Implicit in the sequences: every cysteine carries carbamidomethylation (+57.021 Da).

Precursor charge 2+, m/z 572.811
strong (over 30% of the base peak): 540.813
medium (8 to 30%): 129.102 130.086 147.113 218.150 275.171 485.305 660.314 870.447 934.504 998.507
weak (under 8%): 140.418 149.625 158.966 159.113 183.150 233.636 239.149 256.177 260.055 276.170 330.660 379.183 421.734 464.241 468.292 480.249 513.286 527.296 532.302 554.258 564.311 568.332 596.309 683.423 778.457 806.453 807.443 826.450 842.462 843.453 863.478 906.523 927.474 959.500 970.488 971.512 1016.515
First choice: VREQM(+15.99)PIGAK (high)
Calculated monoisotopic mass: 1143.6070 Da; Bond coverage: 6 of 9; Neutral mass: 1143.607 Da
Identified fragments: 129.102 (y1-H2O) | 130.086 (y1-NH3) | 147.113 (y1) | 218.150 (y2) | 239.149 (b2-NH3) | 256.177 (b2) | 275.171 (y3) | 330.660 (b5²⁺) | 379.183 (b6²⁺) | 464.241 (b8²⁺) | 485.305 (y5) | 540.813 (precursor-CH4SO²⁺) | 660.314 (b5) | 806.453 (b7-CH4SO) | 863.478 (b8-CH4SO) | 870.447 (b7) | 927.474 (b8) | 934.504 (b9-CH4SO) | 998.507 (b9)

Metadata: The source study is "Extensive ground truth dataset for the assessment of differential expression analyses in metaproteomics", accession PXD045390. The peptides come from proteins digested with trypsin. Instrument: Orbitrap Exploris 480 (fragmentation by HCD).